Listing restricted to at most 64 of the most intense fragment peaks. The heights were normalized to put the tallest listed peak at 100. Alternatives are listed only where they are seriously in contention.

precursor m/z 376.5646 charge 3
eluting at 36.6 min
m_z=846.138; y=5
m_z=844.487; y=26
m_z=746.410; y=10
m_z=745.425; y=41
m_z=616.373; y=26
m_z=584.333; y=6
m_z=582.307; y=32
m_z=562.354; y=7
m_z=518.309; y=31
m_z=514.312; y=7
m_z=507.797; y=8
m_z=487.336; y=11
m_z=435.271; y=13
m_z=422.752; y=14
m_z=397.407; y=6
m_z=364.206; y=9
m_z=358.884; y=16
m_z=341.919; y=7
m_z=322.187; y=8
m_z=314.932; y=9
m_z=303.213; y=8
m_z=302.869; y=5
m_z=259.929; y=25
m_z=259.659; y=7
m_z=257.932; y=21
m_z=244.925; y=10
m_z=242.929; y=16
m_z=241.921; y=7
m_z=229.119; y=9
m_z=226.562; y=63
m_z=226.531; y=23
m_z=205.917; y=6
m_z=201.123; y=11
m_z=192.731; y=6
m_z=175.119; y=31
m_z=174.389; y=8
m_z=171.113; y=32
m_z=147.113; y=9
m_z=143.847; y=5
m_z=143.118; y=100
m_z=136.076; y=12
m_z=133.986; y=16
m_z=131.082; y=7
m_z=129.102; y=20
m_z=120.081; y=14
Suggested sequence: IGIVEEAIKR
Posterior probability: 0.99
Molecular formula: C50H90N14O15; Monoisotopic mass: 1126.6710 Da; Precursor error: +0.9 ppm; Cleavages seen: 8 of 9; Source protein: Formin binding protein (FOMPIDRAFT_1169587, S8DTJ1); Location: 454-463
Matched peaks:
- 143.118: a2
- 745.425: y6
- 171.113: b2
- 175.119: y1
- 844.487: y7
- 616.373: y5
- 422.752: y7++
- 201.123: internal-VE-CO
- 487.336: y4
- 229.119: internal-VE
- 364.206: y6-H2O++
- 303.213: y2
- 507.797: y9++

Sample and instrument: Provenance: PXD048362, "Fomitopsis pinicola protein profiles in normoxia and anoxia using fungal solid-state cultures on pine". Species of origin: Fomitopsis pinicola. The sample was digested using trypsin. Recorded on Orbitrap Exploris 480.